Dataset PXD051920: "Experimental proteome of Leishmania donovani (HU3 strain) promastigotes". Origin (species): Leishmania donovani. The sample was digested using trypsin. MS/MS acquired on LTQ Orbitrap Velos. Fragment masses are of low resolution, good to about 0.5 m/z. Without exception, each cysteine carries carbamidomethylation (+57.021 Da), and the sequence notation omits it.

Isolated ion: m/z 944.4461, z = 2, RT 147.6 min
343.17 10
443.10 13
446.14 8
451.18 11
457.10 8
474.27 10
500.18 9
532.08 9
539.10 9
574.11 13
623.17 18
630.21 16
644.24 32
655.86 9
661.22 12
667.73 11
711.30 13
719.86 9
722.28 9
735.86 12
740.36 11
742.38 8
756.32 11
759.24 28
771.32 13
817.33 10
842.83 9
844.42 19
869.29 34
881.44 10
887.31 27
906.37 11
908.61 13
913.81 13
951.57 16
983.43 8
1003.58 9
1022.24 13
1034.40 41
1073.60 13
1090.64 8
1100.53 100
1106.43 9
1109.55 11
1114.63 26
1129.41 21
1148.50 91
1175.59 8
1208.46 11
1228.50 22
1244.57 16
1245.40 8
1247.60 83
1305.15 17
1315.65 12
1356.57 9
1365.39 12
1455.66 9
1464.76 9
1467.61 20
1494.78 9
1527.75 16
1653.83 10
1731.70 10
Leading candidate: SLGYGYVNFQDPADAE(+14.02)K
Conf.: 80%
Not ruled out: SLGYGYVNFQDPAD(+14.02)AEK (confidence 5%)
Matched peaks (first sequence): 644.24 y6 | 759.24 y7 +D | 887.31 y8 +Q | 1034.40 y9 +F | 1148.50 y10 +N | 1247.60 y11 +V | 1467.61 y13 +GY | 844.42 y15^2 +GY | 740.36 b7 | 1129.41 b10 +NFQ | 1244.57 b11 +D | 1527.75 b14 +PAD | 343.17 y3-H2O | 869.29 y8-H2O | 623.17 b6-H2O | 722.28 b7-H2O | 983.43 b9-H2O | 1245.40 b11 13C